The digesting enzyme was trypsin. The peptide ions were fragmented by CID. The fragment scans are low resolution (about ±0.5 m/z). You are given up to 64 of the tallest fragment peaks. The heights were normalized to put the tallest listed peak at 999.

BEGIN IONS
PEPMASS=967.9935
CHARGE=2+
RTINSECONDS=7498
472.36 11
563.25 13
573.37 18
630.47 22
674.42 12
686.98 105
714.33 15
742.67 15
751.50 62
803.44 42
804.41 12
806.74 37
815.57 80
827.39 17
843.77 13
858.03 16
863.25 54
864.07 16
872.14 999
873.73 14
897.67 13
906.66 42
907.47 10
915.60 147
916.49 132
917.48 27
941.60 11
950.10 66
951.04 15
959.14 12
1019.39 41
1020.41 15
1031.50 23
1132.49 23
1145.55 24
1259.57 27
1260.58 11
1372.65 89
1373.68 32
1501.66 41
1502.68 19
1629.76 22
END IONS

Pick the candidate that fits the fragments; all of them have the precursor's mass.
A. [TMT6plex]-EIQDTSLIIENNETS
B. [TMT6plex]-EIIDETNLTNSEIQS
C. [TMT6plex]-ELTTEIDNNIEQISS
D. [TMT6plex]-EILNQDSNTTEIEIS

C, which is [TMT6plex]-ELTTEIDNNIEQISS.

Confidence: 0.99
Peak annotations:
563.25: y5
803.44: b5
804.41: b5 iso1
916.49: b6
917.48: b6 iso1
1019.39: y9
1020.41: y9 iso1
1031.50: b7
1132.49: y10
1145.55: b8
1259.57: b9
1260.58: b9 iso1
1372.65: b10
1373.68: b10 iso1
1501.66: b11
1502.68: b11 iso1
1629.76: b12